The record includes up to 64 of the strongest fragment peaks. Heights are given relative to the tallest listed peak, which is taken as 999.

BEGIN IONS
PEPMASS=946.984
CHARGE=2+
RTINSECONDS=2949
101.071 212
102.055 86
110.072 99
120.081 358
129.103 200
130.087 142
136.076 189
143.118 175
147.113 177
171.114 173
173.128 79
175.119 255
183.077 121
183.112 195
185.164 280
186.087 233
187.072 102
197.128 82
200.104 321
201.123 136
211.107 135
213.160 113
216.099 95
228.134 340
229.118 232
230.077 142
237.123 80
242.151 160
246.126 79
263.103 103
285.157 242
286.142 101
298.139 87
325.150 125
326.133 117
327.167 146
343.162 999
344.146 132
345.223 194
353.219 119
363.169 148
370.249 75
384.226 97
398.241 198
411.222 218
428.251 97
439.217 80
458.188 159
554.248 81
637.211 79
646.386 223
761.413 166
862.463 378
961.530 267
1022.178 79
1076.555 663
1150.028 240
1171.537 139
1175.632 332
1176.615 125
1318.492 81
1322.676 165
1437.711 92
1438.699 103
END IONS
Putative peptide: LNDLDFVDVTDTTVGLR
Match confidence: firm, 99%
Lower-ranked matches: none in contention
Matched intensity: 56%; Bond coverage: 12 of 16; Taxon: Salmo salar; Observed mass: 1891.953 Da
Annotation:
343.162	b3
1076.555	y10
862.463	y8
120.081	imm(F)
228.134	b2
1175.632	y11
961.530	y9
175.119	y1
229.118	int. DL
646.386	y6
183.112	int. VT-H2O
345.223	y3
143.118	int. GL-CO
171.114	int. GL
761.413	y7
1322.676	y12
458.188	int. NDLD
230.077	int. ND
201.123	int. VT
211.107	b2-NH3
344.146	int. DLD
325.150	b3-H2O
326.133	b3-NH3
263.103	int. DF
1437.711	y13
554.248	b5-NH3
439.217	b4-NH3
173.128	int. VT-CO

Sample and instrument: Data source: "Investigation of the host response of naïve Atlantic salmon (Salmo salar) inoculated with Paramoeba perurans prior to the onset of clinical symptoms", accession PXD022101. The sample was prepared from Salmo salar. Conditions of this sample: material: blood serum. Cleaved with trypsin. The measurements used Q Exactive as the mass spectrometer and HCD for fragmentation.